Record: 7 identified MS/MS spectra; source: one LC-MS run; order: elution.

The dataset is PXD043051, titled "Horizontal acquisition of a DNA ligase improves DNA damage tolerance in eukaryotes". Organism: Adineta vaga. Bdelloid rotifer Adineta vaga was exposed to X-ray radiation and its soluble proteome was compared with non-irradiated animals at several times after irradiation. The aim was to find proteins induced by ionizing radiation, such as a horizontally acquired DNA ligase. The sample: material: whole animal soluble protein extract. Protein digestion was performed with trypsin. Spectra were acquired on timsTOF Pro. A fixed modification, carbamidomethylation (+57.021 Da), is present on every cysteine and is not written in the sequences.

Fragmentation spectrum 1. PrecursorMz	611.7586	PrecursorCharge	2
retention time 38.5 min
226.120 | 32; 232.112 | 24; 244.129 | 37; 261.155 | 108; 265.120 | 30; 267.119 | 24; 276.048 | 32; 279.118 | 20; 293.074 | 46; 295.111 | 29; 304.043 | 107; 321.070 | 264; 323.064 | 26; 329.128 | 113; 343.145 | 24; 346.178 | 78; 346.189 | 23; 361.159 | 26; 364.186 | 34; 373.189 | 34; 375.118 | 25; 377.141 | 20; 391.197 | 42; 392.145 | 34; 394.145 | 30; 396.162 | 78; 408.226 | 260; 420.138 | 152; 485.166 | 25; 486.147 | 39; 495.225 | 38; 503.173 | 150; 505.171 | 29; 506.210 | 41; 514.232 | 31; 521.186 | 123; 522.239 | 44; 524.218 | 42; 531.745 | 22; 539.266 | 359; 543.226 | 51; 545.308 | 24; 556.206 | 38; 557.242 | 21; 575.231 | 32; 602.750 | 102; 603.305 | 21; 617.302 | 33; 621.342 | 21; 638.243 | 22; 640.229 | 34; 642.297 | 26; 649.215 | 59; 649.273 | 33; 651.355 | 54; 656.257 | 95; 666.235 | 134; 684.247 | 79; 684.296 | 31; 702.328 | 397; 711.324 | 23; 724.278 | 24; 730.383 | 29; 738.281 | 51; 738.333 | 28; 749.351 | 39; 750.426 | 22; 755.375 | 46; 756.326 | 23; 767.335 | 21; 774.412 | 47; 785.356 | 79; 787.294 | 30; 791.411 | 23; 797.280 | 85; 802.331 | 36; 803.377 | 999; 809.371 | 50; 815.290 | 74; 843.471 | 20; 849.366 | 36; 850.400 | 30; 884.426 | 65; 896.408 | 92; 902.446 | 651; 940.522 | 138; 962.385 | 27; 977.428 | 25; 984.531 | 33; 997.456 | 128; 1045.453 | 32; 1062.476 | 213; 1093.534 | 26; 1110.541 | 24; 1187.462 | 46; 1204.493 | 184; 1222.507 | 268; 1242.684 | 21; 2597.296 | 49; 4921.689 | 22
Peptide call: CCVTYMFNK
Confidence in the match: very high, 99%
Peak labels: y2-NH3 244.129; y2 261.155; int TY 265.120; int YM-CO 267.119; int MF 279.118; a2 293.074; int YM 295.111; b2 321.070; int VTY-H2O 346.178; int VTY 364.186; y3-NH3 391.197; a3 392.145; int TYM 396.162; y3 408.226; b3 420.138; int VTYM 495.225; b4-H2O 503.173; b4 521.186; y4-NH3 522.239; int CVTY 524.218; y8 2+ 531.745; y4 539.266; int TYMF 543.226; precursor-H2O 2+ 602.750; a5 656.257; b5-H2O 666.235; b5 684.247; y5 702.328; a6 787.294; b6-H2O 797.280; y6 803.377; b6 815.290; y7 902.446; y8-NH3 1045.453; y8 1062.476; precursor 1222.507

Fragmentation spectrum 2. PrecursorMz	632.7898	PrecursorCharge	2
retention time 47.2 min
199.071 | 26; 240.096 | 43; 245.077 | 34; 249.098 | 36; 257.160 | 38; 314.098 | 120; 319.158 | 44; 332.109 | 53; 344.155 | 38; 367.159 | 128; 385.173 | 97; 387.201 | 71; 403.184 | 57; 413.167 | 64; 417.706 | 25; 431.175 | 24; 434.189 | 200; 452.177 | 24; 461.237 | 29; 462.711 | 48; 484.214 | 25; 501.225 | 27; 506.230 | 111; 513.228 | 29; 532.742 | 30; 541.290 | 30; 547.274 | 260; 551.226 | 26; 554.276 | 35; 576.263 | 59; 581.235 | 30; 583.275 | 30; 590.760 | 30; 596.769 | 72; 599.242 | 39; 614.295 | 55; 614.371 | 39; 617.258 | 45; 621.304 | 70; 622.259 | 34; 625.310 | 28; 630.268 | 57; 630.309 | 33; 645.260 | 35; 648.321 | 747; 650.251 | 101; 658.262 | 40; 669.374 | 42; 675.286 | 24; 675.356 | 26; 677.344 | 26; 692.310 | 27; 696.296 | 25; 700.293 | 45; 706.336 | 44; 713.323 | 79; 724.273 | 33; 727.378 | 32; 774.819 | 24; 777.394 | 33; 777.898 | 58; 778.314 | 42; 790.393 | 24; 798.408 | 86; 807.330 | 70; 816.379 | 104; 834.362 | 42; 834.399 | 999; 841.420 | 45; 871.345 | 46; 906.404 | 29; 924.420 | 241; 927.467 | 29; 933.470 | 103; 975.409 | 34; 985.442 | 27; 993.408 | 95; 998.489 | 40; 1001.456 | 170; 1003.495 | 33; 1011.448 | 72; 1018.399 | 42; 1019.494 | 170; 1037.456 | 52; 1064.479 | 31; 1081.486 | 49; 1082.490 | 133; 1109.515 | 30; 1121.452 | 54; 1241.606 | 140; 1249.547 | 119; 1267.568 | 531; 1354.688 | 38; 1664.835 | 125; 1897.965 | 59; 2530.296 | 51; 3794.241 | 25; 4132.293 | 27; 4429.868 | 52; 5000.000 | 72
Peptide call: EDSVWTLDDGK
Confidence in the match: very high, 99%
Peak labels: b2 245.077; b3-H2O 314.098; y3 319.158; b3 332.109; int VWT 387.201; a4 403.184; b4-H2O 413.167; y7 2+ 417.706; b4 431.175; y4 434.189; y5 547.274; b5-H2O 599.242; b5 617.258; y6-H2O 630.309; y6 648.321; b6-H2O 700.293; y7 834.399; y8 933.470

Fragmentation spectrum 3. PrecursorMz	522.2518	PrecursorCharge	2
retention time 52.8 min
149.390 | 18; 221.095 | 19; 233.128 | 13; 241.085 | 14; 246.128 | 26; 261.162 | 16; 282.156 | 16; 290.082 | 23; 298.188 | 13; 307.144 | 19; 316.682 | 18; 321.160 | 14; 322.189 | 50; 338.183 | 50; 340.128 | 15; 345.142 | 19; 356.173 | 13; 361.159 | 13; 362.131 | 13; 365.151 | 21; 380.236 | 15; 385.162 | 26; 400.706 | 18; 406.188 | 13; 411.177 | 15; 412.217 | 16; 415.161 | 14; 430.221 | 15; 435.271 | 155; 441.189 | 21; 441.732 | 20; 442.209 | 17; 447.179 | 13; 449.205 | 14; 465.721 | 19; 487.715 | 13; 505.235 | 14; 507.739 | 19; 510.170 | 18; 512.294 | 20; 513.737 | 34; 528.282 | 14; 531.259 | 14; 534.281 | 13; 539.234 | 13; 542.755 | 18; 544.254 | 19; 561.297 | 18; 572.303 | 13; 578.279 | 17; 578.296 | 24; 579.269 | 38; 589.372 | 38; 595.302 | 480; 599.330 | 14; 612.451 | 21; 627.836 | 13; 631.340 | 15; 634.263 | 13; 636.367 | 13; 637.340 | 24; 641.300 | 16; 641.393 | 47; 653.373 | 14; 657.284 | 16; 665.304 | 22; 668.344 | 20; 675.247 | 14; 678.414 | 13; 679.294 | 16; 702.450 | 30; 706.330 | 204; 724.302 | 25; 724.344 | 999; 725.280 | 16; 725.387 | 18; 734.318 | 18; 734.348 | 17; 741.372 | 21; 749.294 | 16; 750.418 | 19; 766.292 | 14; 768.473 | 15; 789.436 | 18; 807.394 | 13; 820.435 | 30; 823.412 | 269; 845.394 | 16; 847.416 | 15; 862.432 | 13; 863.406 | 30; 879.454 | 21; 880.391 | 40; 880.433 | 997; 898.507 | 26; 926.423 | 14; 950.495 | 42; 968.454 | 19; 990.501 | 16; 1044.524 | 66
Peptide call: YGVECLFR
Confidence in the match: very high, 99%
Peak labels: b2 221.095; int LF 261.162; int EC 290.082; y2 322.189; y3 435.271; b4 449.205; precursor-NH3 2+ 513.737; y4-NH3 578.279; y4 595.302; y5-H2O 706.330; y5 724.344; y6 823.412; y7-H2O 862.432; y7-NH3 863.406; y7 880.433

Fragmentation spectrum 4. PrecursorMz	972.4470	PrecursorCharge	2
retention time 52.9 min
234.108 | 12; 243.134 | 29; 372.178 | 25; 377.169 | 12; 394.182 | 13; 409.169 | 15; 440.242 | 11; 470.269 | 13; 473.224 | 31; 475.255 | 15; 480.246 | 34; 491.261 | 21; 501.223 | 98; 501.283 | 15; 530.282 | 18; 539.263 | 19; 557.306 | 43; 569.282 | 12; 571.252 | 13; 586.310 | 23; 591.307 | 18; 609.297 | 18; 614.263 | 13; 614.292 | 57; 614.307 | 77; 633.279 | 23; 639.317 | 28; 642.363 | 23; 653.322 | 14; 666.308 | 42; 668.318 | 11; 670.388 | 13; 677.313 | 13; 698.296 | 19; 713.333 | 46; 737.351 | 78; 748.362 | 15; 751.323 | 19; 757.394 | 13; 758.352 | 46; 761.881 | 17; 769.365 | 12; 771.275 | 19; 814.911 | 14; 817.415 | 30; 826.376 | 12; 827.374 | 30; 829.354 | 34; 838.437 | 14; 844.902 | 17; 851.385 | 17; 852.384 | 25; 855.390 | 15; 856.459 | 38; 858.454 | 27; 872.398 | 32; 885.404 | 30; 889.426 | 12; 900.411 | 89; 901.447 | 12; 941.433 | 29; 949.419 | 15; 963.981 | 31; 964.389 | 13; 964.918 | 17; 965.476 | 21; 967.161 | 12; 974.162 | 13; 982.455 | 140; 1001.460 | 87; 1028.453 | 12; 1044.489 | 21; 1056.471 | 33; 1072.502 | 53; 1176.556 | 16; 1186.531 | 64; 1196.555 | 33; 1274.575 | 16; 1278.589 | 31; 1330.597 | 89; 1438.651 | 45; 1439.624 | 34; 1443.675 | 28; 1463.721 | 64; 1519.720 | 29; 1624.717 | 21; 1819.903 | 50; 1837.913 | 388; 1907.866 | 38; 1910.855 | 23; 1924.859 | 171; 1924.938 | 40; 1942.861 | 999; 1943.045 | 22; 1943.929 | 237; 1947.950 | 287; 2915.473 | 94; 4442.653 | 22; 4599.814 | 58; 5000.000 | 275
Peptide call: IEEELGSNATYAGEDAFK
Confidence in the match: very high, 99%
Peak labels: b2 243.134; b3 372.178; a4 473.224; y4 480.246; b4 501.223; a5 586.310; y5 609.297; b5 614.307; b6-H2O 653.322; y6 666.308; y14-H2O 2+ 713.333; y7 737.351; b7 758.352; y16 2+ 851.385; b8-NH3 855.390; b8 872.398; y8 900.411; y9 1001.460; b10 1044.489; y10 1072.502; y11 1186.531; b12 1278.589; y13 1330.597; y14 1443.675

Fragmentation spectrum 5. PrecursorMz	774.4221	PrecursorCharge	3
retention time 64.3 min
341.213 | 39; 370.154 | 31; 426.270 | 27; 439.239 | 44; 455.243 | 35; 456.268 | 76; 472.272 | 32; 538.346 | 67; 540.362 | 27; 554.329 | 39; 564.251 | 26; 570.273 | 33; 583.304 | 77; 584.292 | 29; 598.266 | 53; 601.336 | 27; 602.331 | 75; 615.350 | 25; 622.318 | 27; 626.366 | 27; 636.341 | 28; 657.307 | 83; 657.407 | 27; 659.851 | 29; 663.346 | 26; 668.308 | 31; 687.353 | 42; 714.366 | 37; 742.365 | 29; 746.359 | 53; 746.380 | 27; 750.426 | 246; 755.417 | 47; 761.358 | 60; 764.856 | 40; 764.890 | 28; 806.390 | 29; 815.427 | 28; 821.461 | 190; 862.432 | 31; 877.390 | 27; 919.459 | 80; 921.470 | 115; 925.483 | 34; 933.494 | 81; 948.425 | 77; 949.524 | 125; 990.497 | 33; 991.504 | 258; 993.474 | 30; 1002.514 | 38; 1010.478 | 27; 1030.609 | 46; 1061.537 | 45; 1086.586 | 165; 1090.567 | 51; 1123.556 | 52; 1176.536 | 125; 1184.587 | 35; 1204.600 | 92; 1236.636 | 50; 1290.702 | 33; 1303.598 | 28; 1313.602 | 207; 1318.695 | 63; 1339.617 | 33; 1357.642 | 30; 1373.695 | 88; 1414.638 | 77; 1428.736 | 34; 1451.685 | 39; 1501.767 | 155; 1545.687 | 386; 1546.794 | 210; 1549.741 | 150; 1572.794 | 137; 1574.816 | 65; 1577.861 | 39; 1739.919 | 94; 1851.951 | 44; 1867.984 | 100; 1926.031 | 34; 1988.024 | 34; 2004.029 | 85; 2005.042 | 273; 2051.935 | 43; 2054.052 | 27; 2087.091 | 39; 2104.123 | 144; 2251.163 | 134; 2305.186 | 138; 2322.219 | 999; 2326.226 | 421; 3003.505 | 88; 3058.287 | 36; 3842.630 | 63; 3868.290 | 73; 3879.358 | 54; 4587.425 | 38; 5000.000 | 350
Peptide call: AFVHQYYTLLHQAPNLLHR
Confidence in the match: high, 90%
Peak labels: b4 455.243; y4 538.346; b5 583.304; b11 2+ 687.353; b12-H2O 2+ 742.365; b6 746.359; y15-NH3 2+ 925.483; y16 2+ 1002.514; b8 1010.478; b9 1123.556; b10 1236.636; b11 1373.695; b12 1501.767; b13 1572.794; y16 2004.029

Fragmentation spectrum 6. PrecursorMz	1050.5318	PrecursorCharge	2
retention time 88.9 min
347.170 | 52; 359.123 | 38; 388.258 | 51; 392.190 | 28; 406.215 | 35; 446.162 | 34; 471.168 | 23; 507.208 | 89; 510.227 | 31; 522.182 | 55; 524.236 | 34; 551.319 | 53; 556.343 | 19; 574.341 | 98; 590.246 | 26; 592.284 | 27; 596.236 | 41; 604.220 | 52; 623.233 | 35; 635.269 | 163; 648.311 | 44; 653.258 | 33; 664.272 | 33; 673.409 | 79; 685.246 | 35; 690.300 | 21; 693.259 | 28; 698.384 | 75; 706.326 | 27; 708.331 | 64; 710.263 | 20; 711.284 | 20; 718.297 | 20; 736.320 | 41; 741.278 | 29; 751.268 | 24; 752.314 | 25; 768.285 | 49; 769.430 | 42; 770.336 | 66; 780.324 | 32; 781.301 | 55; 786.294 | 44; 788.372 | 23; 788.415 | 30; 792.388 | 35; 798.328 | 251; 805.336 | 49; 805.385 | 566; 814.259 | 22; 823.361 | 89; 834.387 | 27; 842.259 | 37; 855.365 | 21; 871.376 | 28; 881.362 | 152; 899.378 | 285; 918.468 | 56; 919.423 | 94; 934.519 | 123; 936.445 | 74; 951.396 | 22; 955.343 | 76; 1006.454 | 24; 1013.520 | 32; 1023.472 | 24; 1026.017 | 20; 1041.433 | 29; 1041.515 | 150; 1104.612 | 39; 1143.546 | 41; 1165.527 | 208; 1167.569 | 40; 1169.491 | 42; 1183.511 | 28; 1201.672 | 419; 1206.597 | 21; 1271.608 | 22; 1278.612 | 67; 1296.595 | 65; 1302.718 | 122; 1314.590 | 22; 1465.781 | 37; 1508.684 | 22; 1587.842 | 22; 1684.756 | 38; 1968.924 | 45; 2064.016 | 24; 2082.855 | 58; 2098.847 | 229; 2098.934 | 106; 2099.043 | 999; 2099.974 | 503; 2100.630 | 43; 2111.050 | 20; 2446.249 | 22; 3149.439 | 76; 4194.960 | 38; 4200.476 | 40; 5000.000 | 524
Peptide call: YIDDQYTPGIFNVWQIK
Confidence in the match: very high, 99%
Peak labels: int DDQ 359.123; y3 388.258; b4 507.208; int DDQY 522.182; y4 574.341; b5 635.269; y5 673.409; a6 770.336; b6-H2O 780.324; b6-NH3 781.301; y13-H2O 2+ 788.415; b6 798.328; b7-H2O 881.362; b7 899.378; y7 934.519; precursor-H2O 2+ 1041.515; y9 1104.612; y10 1201.672; b11-NH3 1296.595; y11 1302.718; y12 1465.781; b13-H2O 1508.684

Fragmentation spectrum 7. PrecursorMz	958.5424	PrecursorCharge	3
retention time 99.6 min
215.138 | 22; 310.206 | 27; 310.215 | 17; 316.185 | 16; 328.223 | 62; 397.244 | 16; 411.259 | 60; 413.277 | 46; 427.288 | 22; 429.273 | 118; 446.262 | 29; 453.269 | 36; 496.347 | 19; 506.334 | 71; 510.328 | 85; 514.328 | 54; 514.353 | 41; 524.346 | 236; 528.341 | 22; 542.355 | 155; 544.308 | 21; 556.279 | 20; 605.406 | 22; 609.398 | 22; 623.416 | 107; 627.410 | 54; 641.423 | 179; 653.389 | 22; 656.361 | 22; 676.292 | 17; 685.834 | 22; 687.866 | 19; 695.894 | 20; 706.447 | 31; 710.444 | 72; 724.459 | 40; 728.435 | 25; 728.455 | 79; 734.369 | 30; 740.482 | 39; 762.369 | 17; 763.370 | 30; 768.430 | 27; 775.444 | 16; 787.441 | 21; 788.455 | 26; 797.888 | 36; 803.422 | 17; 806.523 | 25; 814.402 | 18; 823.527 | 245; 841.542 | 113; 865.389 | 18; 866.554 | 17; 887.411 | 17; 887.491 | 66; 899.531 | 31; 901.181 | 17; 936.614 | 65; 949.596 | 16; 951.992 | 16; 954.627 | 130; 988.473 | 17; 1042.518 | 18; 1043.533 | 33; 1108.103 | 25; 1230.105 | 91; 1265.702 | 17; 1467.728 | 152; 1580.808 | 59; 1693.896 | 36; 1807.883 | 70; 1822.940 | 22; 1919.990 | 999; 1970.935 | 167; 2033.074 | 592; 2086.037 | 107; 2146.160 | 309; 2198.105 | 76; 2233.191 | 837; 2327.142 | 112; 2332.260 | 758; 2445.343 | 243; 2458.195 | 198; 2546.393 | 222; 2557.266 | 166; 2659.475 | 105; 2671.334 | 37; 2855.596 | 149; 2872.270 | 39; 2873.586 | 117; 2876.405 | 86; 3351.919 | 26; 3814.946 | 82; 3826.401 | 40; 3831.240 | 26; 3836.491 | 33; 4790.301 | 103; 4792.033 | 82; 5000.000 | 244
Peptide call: TLLSLLSIVTVTTKAEVQAHQHTRAR
Confidence in the match: high, 90%
Peak labels: b2 215.138; b3-H2O 310.215; b3 328.223; b4-H2O 397.244; int LSIV 413.277; int LLSL 427.288; b5-H2O 510.328; b5 528.341; b6-H2O 623.416; b6 641.423; b7-H2O 710.444; b7 728.455; y6 768.430; b8-H2O 823.527; b8 841.542; y20-H2O 2+ 1108.103; y18 2033.074; y19 2146.160; y20 2233.191; y23 2546.393; y24 2659.475